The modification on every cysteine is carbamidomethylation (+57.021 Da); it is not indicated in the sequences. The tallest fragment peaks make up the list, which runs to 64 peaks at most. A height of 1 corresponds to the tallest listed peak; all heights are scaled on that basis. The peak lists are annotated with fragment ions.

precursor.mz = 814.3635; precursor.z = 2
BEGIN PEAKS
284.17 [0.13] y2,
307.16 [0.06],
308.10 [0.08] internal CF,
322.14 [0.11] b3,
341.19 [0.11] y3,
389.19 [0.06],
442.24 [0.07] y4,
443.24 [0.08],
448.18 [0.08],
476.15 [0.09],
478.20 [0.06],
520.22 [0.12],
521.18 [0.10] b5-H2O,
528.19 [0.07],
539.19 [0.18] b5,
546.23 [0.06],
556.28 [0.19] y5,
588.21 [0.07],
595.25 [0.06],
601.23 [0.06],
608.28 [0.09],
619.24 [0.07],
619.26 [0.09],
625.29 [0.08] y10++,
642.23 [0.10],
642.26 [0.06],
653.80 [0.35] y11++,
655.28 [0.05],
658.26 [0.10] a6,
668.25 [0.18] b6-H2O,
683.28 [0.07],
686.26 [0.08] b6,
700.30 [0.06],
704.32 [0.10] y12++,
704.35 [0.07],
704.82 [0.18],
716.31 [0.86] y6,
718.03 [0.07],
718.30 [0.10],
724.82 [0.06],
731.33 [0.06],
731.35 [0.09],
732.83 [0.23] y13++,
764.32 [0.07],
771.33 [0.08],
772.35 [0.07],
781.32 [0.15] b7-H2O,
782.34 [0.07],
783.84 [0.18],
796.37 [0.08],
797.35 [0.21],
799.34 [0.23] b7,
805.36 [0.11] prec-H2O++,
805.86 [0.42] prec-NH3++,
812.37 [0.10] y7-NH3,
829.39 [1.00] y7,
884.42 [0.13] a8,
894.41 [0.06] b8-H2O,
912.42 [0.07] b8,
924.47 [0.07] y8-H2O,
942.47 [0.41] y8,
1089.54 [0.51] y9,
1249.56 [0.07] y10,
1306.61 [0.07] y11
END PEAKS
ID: YGTGCFLLCNTGHK - 0.99
Formula: C70H106N20O21S2 | Calculated mass: 1626.7283 Da | Error: -9.7 ppm | Share of listed intensity explained: 69% | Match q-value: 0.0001 | Neutral mass: 1626.712 Da | Order taken from the database: H13-K14

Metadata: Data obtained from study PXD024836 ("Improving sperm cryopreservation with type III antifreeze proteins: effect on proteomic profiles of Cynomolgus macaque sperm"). Sample conditions: organism: Macaca fascicularis; material: sperm. Proteolysis: trypsin. Instrument for these spectra: timsTOF Pro.